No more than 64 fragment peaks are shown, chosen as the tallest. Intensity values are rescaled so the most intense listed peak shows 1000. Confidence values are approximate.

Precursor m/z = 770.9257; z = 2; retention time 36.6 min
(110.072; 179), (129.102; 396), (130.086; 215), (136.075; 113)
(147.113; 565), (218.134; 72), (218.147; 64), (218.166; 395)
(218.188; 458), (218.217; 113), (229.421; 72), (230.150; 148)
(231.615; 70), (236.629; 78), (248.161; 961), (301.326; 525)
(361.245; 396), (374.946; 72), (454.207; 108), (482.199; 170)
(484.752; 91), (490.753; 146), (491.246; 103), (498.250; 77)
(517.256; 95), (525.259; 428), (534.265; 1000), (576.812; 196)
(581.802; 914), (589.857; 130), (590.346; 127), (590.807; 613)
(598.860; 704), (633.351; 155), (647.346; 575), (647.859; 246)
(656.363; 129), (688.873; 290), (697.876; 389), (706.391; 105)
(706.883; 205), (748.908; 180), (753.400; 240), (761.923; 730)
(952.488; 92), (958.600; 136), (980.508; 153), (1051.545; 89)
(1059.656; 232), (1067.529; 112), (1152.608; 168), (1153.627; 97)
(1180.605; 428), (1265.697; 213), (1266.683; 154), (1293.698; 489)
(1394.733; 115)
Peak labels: 147.11 [y1 +K], 248.16 [y2 +T], 361.25 [y3 +I], 958.60 [y8], 1059.66 [y9 +T], 598.86 [y10 2+ +H], 656.36 [y11 2+ +D], 706.88 [y12 2+ +T], 482.20 [b5], 980.51 [b9], 490.75 [b9 2+], 1067.53 [b10 +S], 534.27 [b10 2+], 1180.61 [b11 +I], 590.81 [b11 2+], 1293.70 [b12 +I], 647.35 [b12 2+], 1394.73 [b13 +T], 697.88 [b13 2+], 129.10 [y1-H2O], 130.09 [y1-NH3], 230.15 [y2-H2O], 589.86 [y10-H2O 2+], 590.35 [y10-NH3 2+], 647.86 [y11-NH3 2+], 525.26 [b10-H2O 2+], 581.80 [b11-H2O 2+], 688.87 [b13-H2O 2+], 454.21 [a5], 1152.61 [a11], 1265.70 [a12], 761.92 [parent-H2O 2+], 110.07 [imm(H)]
Top hit: GATDHTQRLSIITK 0.99
PTMs: none
Formula: C65H113N21O22
Calculated monoisotopic mass: 1539.8369 Da
Mass error: -0.0 ppm
Intensity explained: 76%
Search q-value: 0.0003

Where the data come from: The sample comes from Mus musculus. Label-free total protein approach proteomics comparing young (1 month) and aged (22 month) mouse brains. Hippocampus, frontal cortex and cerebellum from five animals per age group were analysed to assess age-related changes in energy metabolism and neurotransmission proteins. The proteins underwent trypsin digestion. How were the spectra acquired? On Q Exactive HF, using HCD.